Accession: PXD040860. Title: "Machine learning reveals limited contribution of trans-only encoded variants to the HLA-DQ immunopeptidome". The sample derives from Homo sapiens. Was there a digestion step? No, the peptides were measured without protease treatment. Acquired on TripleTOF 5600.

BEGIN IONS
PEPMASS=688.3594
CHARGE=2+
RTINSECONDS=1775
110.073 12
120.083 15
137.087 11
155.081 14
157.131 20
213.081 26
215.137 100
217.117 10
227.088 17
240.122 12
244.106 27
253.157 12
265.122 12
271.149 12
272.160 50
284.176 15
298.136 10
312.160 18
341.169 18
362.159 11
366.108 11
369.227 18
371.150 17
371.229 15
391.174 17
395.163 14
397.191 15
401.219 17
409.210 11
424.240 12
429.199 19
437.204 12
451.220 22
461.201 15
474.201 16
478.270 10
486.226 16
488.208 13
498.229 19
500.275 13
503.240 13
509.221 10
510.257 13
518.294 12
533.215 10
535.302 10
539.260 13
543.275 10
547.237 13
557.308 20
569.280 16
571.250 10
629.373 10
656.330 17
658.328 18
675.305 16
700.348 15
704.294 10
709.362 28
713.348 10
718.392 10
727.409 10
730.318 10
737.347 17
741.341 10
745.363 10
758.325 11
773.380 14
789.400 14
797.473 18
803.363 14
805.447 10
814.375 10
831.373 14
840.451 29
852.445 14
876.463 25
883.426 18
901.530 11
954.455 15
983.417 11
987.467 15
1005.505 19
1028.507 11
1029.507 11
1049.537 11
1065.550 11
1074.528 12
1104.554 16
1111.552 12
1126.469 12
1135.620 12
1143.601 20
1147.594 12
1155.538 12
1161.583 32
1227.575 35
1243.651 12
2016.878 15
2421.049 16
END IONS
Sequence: AIVDTGTSLM[Oxidation]VGPV
Conf.: 0.90
Molecular formula: C59H102N14O21S | Mass error: -1.6 ppm | Share of listed intensity explained: 24% | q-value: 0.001 | From protein: Cathepsin D (CTSD, P07339) | Measured neutral mass: 1374.704 Da
Assignments:
ion	m/z
a2	157.131
y2	215.137
y3	272.160
y4	371.229
b5	500.275
b7	658.328
y7	718.392
b8	745.363
b9-H2O	840.451
y9	876.463
b10-H2O	987.467
b10	1005.505
y11-H2O	1074.528
b11	1104.554
b12	1161.583